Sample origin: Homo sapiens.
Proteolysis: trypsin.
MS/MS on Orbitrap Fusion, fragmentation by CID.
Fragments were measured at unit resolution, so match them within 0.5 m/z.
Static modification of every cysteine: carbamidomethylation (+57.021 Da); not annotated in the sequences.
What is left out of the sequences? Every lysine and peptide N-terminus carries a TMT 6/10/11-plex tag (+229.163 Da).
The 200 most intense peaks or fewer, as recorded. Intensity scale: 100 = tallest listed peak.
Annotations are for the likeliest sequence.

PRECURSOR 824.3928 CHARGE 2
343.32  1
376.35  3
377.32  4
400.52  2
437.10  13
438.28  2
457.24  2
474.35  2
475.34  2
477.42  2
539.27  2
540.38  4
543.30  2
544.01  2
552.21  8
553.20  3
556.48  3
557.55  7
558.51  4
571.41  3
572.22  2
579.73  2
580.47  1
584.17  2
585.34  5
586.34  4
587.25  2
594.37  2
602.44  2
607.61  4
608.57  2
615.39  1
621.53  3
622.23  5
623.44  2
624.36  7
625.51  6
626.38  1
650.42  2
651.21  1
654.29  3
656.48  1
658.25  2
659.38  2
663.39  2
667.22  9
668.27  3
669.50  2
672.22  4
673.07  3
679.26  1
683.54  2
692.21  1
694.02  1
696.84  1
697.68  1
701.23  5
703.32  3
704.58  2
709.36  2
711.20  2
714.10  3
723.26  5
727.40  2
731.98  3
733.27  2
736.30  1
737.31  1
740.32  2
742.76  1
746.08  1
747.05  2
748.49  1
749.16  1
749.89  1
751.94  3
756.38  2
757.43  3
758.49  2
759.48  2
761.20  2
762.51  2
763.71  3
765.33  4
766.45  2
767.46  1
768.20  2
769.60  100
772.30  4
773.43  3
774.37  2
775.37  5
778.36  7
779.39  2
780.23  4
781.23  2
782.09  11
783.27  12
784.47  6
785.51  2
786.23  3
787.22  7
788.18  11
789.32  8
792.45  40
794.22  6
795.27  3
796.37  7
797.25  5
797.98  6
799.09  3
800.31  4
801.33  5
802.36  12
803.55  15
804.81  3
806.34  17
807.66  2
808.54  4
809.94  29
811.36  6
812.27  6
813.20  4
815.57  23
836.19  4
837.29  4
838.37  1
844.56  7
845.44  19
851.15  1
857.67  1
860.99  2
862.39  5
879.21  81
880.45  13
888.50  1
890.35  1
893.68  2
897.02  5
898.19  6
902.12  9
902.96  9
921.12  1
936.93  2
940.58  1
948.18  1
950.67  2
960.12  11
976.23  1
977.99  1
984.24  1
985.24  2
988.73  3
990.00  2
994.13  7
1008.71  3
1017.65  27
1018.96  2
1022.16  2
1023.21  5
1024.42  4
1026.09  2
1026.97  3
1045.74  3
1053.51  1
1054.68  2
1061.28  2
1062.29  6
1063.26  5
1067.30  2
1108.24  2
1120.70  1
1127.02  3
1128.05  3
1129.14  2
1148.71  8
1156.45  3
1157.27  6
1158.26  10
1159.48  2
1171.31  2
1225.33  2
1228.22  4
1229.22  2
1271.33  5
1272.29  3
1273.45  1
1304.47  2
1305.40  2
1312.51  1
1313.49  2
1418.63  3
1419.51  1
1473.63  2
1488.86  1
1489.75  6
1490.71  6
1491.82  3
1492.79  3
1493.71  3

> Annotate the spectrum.
  782.09 y7
  879.21 y8 +P
  1108.24 y10 +ND
  1271.33 y11 +Y
  1157.27 b8
  1228.22 b9 +A
  1229.22 b9 isotope
  1272.29 y11 isotope

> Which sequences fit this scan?
FYNDPAGYAMNR 99%

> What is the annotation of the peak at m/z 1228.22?
m/z: 1228.22 | Ion: b9 | Description: the first 9 residues (FYNDPAGYA), charge 1+

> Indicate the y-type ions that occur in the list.
y7, y8, y10 and y11.